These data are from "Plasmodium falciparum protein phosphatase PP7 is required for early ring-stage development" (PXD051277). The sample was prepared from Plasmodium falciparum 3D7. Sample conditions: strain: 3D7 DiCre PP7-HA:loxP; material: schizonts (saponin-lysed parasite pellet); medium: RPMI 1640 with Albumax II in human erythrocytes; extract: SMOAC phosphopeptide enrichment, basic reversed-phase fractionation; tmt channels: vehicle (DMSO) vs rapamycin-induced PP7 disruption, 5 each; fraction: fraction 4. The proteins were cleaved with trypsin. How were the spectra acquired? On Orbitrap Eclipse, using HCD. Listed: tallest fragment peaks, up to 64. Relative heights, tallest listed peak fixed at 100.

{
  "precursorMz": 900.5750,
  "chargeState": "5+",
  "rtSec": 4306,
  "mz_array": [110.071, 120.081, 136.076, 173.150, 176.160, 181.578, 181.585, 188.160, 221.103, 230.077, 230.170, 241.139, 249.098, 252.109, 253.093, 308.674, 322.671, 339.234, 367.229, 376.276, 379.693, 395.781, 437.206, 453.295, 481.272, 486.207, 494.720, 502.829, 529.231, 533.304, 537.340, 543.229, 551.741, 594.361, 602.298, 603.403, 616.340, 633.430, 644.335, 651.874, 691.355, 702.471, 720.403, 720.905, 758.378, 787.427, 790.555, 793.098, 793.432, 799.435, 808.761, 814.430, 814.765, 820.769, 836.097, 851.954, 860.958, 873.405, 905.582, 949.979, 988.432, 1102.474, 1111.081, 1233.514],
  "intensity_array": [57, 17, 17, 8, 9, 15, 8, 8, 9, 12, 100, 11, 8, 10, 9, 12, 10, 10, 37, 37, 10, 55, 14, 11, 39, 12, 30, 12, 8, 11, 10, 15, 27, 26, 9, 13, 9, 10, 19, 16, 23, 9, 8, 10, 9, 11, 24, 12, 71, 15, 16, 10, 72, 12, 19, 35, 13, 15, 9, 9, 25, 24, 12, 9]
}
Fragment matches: 376.276 (y1 +K[+229.1629]); 790.555 (y3 +GK[+229.1629]); 395.781 (y3²⁺); 905.582 (y4 +D); 453.295 (y4²⁺); 502.829 (y5²⁺ +V); 367.229 (b1 +[+229.1629]-H); 481.272 (b2 +N); 241.139 (b2²⁺); 644.335 (b3 +Y); 322.671 (b3²⁺); 758.378 (b4 +N); 379.693 (b4²⁺); 873.405 (b5 +D); 437.206 (b5²⁺); 988.432 (b6 +D); 494.720 (b6²⁺); 1102.474 (b7 +N); 551.741 (b7²⁺); 1233.514 (b8 +M); 537.340 (y6-H3PO4²⁺); 594.361 (y7-H3PO4²⁺); 651.874 (y8-H3PO4²⁺); 720.403 (y9-H3PO4²⁺); 486.207 (b6-NH3²⁺); 543.229 (b7-NH3²⁺); 339.234 (a1); 616.340 (a3); 230.077 (internal-ND); 252.109 (internal-HN); 253.093 (internal-HD); 110.071 (immonium H); 120.081 (immonium F); 136.076 (immonium Y); 230.170 (tag ion); 720.905 (y9-H3PO4²⁺ 13C)
Candidate: [+229.1629]-HNYNDDNMFNDQHNS[+79.9663]IHT[+79.9663]DMEHDNS[+79.9663]VDGK[+229.1629]K[+229.1629] [80%]